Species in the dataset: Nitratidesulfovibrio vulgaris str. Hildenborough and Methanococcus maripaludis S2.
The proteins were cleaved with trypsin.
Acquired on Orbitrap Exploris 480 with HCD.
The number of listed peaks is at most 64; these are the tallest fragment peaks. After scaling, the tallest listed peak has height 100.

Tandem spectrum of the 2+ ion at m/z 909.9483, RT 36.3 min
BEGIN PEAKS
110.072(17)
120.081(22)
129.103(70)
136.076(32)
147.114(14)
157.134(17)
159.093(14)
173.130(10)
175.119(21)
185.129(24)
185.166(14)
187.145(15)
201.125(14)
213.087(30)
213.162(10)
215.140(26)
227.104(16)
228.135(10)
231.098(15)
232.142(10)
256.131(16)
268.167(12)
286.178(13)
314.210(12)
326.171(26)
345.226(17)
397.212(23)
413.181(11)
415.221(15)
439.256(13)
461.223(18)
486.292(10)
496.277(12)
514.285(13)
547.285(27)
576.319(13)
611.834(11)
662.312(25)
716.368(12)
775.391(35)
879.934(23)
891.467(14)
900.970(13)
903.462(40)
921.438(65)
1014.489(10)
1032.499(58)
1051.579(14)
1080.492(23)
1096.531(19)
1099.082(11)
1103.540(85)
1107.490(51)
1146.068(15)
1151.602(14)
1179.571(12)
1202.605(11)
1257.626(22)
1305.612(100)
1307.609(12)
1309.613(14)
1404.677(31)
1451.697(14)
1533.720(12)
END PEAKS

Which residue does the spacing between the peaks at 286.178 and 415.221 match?
The gap equals 129.043 and corresponds to glutamate (E), which has a residue mass of 129.043.

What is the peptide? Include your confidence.
1. ALTEVW(+15.99)AEQLDSDLGR, very likely

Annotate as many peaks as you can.
- a2, 157.134
- imm W, 159.093
- y1, 175.119
- b2, 185.129
- internal LT-28, 187.145
- internal TE-18, 213.087
- internal LT, 215.140
- internal TE, 231.098
- y2, 232.142
- b3-18, 268.167
- b3, 286.178
- y3, 345.226
- b4-18, 397.212
- b4, 415.221
- a5, 486.292
- b5-18, 496.277
- b5, 514.285
- y5, 547.285
- y6, 662.312
- b6, 716.368
- y7, 775.391
- y8, 903.462
- y9-18, 1014.489
- y9, 1032.499
- y10, 1103.540
- y11, 1305.612
- y12, 1404.677
- y13, 1533.720

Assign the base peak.
The peak at m/z 1305.612 is the ion y11, which here means the last 11 residues (WAEQLDSDLGR), charge 1+.

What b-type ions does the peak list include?
b2, b3, b4, b5 and b6.

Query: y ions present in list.
y1, y2, y3, y5, y6, y7, y8, y9, y10, y11, y12 and y13.